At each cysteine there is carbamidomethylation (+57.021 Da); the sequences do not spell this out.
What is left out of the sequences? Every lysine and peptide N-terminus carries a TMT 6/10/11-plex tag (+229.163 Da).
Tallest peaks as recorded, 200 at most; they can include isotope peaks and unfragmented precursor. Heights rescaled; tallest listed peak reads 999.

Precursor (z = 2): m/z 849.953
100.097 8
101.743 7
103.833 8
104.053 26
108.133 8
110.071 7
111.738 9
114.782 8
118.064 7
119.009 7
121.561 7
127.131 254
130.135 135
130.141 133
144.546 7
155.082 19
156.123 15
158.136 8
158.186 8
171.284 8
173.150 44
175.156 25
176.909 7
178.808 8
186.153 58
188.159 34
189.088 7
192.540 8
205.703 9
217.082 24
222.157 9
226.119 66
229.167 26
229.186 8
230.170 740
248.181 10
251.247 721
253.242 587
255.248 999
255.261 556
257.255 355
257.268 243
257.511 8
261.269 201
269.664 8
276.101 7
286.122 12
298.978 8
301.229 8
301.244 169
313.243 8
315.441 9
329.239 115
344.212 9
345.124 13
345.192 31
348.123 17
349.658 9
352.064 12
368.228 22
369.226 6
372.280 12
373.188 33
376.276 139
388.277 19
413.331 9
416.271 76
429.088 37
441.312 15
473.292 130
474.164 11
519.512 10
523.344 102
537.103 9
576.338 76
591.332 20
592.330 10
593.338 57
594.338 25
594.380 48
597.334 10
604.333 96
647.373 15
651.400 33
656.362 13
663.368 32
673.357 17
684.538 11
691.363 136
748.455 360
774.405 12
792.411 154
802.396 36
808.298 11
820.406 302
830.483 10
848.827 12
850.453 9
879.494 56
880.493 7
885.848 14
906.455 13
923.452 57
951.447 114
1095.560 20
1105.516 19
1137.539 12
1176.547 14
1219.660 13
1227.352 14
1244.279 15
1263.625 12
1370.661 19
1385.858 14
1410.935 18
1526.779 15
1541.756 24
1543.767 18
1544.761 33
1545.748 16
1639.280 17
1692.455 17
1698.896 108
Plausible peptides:
1. VSGMSEMPGAFK (confidence 99%)
Elemental formula: C69[13C]8H125N15[15N]2O21S2
Monoisotopic mass: 1697.8886 Da
Share of listed intensity explained: 45%
Species: Cyprinodon variegatus
Precursor neutral mass: 1697.891 Da
Peak assignments:
m/z 376.276: y1
m/z 523.344: y2
m/z 594.380: y3
m/z 651.400: y4
m/z 748.455: y5
m/z 879.494: y6
m/z 1095.560: y8
m/z 1370.661: y11
m/z 329.239: b1
m/z 416.271: b2
m/z 473.292: b3
m/z 604.333: b4
m/z 691.363: b5
m/z 820.406: b6
m/z 951.447: b7
m/z 1105.516: b9
m/z 1176.547: b10
m/z 673.357: b5-18
m/z 802.396: b6-18
m/z 301.244: a1
m/z 388.277: a2
m/z 576.338: a4
m/z 663.368: a5
m/z 792.411: a6
m/z 923.452: a7
m/z 1698.896: parent
m/z 226.119: internal-PGA
m/z 276.101: internal-SGM
m/z 286.122: internal-MPG
m/z 348.123: internal-MSE
m/z 373.188: internal-PGAF
m/z 104.053: immonium M
m/z 230.170: intact tag
m/z 127.131: reporter ion
m/z 130.135: reporter ion
m/z 130.141: reporter ion
m/z 880.493: y6 M+1

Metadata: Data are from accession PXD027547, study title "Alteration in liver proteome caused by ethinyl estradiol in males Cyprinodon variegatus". This one is from Cyprinodon variegatus. Conditions of this sample: run type: fraction series; material: liver; sex: male; TMT mix: 5 ethinyl estradiol 100 ng/L pools and 5 solvent control (DMSO) pools; time: 7 days exposure. Digestion of the proteins employed trypsin. The peptides were measured on LTQ Orbitrap Elite.